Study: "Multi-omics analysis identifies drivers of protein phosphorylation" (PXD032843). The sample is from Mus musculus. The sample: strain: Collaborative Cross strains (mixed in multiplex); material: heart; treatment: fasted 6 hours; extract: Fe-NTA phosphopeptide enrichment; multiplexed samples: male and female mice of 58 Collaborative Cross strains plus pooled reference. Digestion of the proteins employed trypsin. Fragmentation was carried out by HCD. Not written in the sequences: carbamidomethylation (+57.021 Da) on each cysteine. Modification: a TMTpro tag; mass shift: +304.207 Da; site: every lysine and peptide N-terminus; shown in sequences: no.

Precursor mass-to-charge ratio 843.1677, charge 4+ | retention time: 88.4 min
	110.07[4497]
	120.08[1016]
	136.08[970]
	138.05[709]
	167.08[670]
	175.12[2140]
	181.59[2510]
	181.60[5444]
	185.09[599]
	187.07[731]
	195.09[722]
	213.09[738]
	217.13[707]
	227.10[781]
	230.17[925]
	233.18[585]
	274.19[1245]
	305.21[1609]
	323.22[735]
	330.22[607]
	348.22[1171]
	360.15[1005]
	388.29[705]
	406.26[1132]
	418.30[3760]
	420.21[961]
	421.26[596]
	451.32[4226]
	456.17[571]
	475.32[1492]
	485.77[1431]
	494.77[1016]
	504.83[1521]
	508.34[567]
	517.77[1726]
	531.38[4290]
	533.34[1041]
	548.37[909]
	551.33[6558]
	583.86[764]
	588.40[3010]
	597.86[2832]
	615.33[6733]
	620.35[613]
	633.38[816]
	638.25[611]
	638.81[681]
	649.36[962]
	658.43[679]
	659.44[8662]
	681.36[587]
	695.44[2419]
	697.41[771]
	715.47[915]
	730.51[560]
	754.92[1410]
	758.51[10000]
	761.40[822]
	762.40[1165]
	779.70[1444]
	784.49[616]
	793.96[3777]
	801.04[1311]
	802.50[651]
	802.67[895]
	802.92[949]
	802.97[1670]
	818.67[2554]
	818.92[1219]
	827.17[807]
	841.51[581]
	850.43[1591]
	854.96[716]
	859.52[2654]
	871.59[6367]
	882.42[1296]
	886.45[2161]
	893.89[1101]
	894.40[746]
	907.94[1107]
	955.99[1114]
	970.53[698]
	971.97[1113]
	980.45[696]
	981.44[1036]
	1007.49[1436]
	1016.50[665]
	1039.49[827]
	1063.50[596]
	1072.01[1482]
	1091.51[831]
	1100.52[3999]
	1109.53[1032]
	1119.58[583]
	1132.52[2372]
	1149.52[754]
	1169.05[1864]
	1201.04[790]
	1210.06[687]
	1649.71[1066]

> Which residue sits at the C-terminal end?
Arginine, i.e. R.

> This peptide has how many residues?
Length: 28 residues.

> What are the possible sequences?
LGIAVIHGEAQDAESDLVDGRHS[Phospho]PPM[Oxidation]VR (0.99)

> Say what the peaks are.
175.12 → y(1)
274.19 → y(2)
615.33 → y(5)
418.30 → b(1)
475.32 → b(2)
588.40 → b(3)
659.44 → b(4)
758.51 → b(5)
871.59 → b(6)
504.83 → b(7) 2+
533.34 → b(8) 2+
597.86 → b(9) 2+
633.38 → b(10) 2+
697.41 → b(11) 2+
754.92 → b(12) 2+
854.96 → b(14) 2+
955.99 → b(16) 2+
1119.58 → b(19) 2+
551.33 → y(5)-CH4SO
517.77 → y(9)-H3PO4 2+
681.36 → y(12)-H3PO4 2+
882.42 → y(16)-H3PO4 2+
1039.49 → y(19)-H3PO4 2+
1201.04 → y(22)-H3PO4 2+
730.51 → a(5)
818.67 → precursor-H3PO4 4+
827.17 → precursor-CH4SO 4+
187.07 → internal GE
195.09 → internal HG
421.26 → internal AVIH
110.07 → immonium H
305.21 → intact tag
818.92 → precursor-H3PO4 4+ 13C

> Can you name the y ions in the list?
y1, y2 and y5.

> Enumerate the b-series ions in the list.
b1, b2, b3, b4, b5, b6, b7, b8, b9, b10, b11, b12, b14, b16 and b19.

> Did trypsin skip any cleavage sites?
1, namely after R21.

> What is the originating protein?
Phosphoribosyl pyrophosphate synthase-associated protein 2 (Prpsap2, Q8R574), residues 205 to 232.